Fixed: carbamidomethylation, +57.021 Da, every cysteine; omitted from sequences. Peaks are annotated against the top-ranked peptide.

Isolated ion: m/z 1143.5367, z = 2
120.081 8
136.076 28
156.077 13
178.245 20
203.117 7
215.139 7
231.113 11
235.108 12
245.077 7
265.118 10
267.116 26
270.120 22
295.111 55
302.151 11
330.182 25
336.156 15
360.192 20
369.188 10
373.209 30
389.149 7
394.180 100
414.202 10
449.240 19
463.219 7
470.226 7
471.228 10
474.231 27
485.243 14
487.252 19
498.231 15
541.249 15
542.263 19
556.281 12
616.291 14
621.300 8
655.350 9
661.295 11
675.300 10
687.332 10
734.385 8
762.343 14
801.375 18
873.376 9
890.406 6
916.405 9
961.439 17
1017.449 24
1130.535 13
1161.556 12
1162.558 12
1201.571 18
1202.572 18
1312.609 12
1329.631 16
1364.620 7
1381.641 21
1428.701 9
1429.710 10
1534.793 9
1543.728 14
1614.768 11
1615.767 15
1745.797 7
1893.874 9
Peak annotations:
373.21  y3 +PEK
487.25  y4 +N
616.29  y5 +E
687.33  y6 +A
801.38  y7 +N
916.41  y8 +D
1017.45  y9 +T
1130.54  y10 +L
1201.57  y11 +A
1329.63  y12 +Q
1428.70  y13 +V
1543.73  y14 +D
1614.77  y15 +A
1745.80  y16 +M
295.11  b2 +M[Oxidation]F
394.18  b3 +V
541.25  b4 +F
470.23  y4-NH3
1312.61  y12-NH3
231.11  b2-CH4SO
330.18  b3-CH4SO
267.12  a2
215.14  int LT
414.20  int ADVQ
120.08  immonium F
1202.57  y11 isotope
1429.71  y13 isotope
1615.77  y15 isotope
Top hit: M[Oxidation]FVFMADVQALTDNAENPEK (strong)
Molecular formula: C99H152N24O34S2
Cleavages seen: 16 of 19
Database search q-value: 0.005
Neutral mass: 2285.059 Da

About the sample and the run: Sample species: Prevotella intermedia ATCC 25611 = DSM 20706. Conditions of this sample: strain: ATCC 25611. Proteins were cut into peptides with trypsin. Instrument of acquisition: Orbitrap Fusion Lumos.